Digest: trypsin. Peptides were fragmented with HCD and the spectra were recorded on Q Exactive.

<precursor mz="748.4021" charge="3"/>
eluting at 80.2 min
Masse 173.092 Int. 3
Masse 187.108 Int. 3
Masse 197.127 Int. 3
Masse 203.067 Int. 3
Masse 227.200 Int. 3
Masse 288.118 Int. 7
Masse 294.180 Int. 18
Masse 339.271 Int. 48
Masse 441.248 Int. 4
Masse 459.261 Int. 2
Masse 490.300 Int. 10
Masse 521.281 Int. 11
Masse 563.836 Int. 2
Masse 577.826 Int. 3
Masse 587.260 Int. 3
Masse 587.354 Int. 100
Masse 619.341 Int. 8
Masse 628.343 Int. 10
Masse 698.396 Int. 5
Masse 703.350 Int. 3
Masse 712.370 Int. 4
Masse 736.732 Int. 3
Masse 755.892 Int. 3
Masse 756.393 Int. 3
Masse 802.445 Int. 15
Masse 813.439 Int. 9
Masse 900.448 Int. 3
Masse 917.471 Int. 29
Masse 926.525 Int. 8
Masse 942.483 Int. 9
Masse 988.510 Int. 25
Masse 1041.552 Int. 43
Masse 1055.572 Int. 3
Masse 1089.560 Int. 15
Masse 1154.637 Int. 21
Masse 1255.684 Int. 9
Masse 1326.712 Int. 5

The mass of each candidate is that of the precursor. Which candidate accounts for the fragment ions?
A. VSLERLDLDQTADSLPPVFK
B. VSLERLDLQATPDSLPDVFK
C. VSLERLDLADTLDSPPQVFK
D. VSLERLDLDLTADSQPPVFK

Answer: D
b and y ions matched in the spectrum: 9 for A, 5 for B, 8 for C and 18 for D.

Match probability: 0.99
Peak labels: 587.35 = y5, 1041.55 = b9, 917.47 = y8, 988.51 = y9, 1154.64 = b10, 294.18 = y2, 802.45 = y7, 1089.56 = y10, 521.28 = b9^2, 628.34 = b11^2, 490.30 = y4, 813.44 = b7, 1255.68 = b11, 926.53 = b8, 619.34 = b11-H2O^2, 288.12 = internal-TAD, 1326.71 = b12, 441.25 = internal-PPVF, 712.37 = b13-H2O^2, 173.09 = internal-TA, 900.45 = y8-NH3, 756.39 = b14-H2O^2 iso1, 577.83 = b10^2, 203.07 = internal-DS, 187.11 = b2, 197.13 = y3^2, 755.89 = b14-H2O^2